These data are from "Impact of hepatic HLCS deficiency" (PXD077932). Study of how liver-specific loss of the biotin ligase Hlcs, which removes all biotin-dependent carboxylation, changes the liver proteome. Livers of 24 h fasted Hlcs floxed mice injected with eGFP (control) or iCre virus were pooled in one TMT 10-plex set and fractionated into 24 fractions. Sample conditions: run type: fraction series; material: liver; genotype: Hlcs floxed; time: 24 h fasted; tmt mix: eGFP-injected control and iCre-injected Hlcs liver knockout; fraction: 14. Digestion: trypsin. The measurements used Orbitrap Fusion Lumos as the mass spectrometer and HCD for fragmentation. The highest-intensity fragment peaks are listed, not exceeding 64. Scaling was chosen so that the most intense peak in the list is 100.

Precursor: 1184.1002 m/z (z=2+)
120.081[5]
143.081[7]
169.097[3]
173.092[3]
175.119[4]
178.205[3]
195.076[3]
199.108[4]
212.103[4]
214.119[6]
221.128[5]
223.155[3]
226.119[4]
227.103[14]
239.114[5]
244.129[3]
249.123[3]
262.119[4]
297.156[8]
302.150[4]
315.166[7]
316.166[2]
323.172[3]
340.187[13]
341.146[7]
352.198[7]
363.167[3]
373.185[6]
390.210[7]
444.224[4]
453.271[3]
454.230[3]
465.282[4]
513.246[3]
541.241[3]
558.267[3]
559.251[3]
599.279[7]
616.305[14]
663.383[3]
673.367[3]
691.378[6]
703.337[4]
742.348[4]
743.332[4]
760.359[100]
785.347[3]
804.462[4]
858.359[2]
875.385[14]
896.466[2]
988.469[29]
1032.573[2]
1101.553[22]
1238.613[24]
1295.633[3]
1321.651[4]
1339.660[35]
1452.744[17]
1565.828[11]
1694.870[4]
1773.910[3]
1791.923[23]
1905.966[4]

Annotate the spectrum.
120.081: F immonium; 143.081: b2; 173.092: int AT; 175.119: y1; 199.108: int PE-CO; 212.103: int NP; 214.119: b3; 221.128: int TF-CO; 226.119: int AAT-H2O; 227.103: int PE; 239.114: int TH; 244.129: int AAT; 249.123: int TF; 262.119: int FN; 297.156: b4-H2O; 315.166: b4; 340.187: int PEL; 341.146: int NPE; 352.198: int ITH; 363.167: int TFN; 373.185: y3-NH3; 390.210: y3; 444.224: b5-H2O; 453.271: int PELI; 454.230: int NPEL; 465.282: int LITH; 558.267: b6-H2O; 559.251: b6-NH3; 599.279: y5-NH3; 616.305: y5; 691.378: int PELITH; 703.337: y6; 742.348: y7-H2O; 743.332: y7-NH3; 760.359: y7; 785.347: b8-NH3; 858.359: y8-NH3; 875.385: y8; 896.466: y16²⁺; 988.469: y9; 1101.553: y10; 1238.613: y11; 1321.651: y12-H2O; 1339.660: y12; 1452.744: y13; 1565.828: y14; 1694.870: y15; 1773.910: y16-H2O; 1791.923: y16; 1905.966: y17

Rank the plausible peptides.
AAATFNPELITHILDGSPENTR
Conf.: 99%
Runners-up: n/a

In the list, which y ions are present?
y1, y3, y5, y6, y7, y8, y9, y10, y11, y12, y13, y14, y15, y16 and y17.